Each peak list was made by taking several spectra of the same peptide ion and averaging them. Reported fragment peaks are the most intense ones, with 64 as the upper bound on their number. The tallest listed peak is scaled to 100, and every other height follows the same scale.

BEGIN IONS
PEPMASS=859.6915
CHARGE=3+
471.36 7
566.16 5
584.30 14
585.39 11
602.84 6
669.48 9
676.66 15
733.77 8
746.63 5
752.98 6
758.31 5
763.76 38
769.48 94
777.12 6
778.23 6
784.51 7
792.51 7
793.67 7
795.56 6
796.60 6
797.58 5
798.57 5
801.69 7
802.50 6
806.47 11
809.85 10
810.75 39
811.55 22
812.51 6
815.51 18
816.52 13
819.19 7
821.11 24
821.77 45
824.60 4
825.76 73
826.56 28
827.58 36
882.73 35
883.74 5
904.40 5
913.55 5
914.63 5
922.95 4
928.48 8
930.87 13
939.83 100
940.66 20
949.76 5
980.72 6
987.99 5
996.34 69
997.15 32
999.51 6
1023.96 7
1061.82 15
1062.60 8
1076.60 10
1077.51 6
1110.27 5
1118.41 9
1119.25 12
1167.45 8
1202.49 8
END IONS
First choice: S[Phospho]SSNMINNPSNFKYEDNSSSFK (0.45) / SS[Phospho]SNMINNPSNFKYEDNSSSFK (0.30) / SSS[Phospho]NMINNPSNFKYEDNSSSFK (0.25)
The site of the modification is ambiguous.
Ion assignments for the first candidate: 669.48 y6, 676.66 y11++, 733.77 y12++, 777.12 y13++, 825.76 y14++, 882.73 y15++, 913.55 y8, 928.48 b8, 939.83 y16++, 996.34 y17++, 1061.82 y18++, 1076.60 y9, 1077.51 y9 13C, 1118.41 y19++

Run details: In terms of species, the sample is from Plasmodium falciparum. Fragmentation type: CID. Expect fragment mass errors of up to 0.5 m/z.